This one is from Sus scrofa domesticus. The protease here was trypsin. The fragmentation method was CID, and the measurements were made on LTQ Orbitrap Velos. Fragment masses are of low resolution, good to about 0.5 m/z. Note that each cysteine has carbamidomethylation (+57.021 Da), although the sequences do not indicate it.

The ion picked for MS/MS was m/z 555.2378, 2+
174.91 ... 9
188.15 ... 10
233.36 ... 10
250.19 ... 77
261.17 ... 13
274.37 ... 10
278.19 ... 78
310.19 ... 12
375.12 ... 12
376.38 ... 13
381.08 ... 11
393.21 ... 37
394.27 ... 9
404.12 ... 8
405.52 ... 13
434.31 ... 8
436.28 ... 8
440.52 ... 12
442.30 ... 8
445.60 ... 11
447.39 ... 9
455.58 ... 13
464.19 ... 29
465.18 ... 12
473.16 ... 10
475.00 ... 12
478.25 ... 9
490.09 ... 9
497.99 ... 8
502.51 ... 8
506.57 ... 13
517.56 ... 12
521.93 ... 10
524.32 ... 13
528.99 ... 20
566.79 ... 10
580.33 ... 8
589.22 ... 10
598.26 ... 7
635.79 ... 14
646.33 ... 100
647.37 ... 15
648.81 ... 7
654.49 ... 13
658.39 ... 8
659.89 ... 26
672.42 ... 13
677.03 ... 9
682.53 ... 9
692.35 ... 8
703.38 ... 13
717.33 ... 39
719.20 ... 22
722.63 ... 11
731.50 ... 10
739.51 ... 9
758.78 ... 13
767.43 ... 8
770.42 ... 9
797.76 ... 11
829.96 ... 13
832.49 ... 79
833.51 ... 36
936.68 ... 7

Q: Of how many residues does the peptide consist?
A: Residues: 9.

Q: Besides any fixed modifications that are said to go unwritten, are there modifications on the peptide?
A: No reportable modification.

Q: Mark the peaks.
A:
ion	m/z
y2 +VR	274.37
y3 +C	434.31
y5 +PD	646.33
y6 +A	717.33
y7 +D	832.49
b2 +NY	278.19
b3 +D	393.21
b4 +A	464.19
b2-NH3	261.17
b3-H2O	375.12
b6-H2O	658.39
a2	250.19
b3 iso1	394.27
b4 iso1	465.18
y5 iso1	647.37
y7 iso1	833.51

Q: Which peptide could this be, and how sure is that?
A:
  NYDAPDCVR, 0.99

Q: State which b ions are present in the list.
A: b2, b3 and b4.

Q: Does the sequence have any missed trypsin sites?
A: No, none.

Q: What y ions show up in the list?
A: y2, y3, y5, y6 and y7.

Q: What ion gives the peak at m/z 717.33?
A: The ion y6 accounts for m/z 717.33: the last 6 residues (APDCVR), charge 1+.